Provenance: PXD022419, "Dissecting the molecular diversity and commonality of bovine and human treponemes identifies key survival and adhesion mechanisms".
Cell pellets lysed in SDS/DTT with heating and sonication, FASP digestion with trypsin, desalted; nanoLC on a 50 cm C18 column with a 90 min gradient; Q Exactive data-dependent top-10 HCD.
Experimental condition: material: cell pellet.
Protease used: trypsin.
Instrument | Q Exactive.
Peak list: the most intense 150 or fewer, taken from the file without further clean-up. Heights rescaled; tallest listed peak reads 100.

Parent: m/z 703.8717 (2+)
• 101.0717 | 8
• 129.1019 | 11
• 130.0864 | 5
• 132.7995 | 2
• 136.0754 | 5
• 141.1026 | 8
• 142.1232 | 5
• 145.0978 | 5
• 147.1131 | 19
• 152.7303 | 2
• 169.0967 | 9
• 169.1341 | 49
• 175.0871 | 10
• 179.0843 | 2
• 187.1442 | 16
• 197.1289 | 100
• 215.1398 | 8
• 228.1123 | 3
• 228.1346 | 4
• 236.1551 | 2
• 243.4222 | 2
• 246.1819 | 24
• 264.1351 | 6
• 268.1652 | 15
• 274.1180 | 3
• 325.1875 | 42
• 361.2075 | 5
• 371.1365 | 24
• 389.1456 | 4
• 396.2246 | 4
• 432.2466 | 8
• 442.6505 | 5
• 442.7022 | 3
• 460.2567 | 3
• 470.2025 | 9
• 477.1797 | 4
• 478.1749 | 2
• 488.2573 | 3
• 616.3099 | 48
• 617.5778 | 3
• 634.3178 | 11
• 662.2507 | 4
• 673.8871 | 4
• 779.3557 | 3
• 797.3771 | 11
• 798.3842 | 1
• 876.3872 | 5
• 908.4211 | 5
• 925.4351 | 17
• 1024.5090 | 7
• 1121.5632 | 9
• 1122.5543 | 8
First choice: ITAPVQYW[Oxidation]ADVK
Assignment confidence: 90%
Molecular formula: C66H99N15O19; Calculated mass: 1405.7242 Da; Precursor mass error: +3.3 ppm; Share of listed intensity explained: 71%; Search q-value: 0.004; Precursor neutral mass: 1405.729 Da; Residues whose order the peaks leave open: I1-T2
Marked peaks: y1 147.1131, y2 246.1819, y3 361.2075, y4 432.2466, y5 634.3178, y6 797.3771, y7 925.4351, y8 1024.5090, y9 1121.5632, b2 215.1398, y1-H2O 129.1019, y1-NH3 130.0864, y5-H2O 616.3099, y7-NH3 908.4211, b2-H2O 197.1289, b3-H2O 268.1652, a2 187.1442, internal AP-CO 141.1026, internal AP 169.0967, internal VQ 228.1346, internal W[Oxidation]A 274.1180, internal PVQ 325.1875, internal W[Oxidation]AD 389.1456, internal APVQ 396.2246, Q immonium 101.0717, Y immonium 136.0754, y6 iso1 798.3842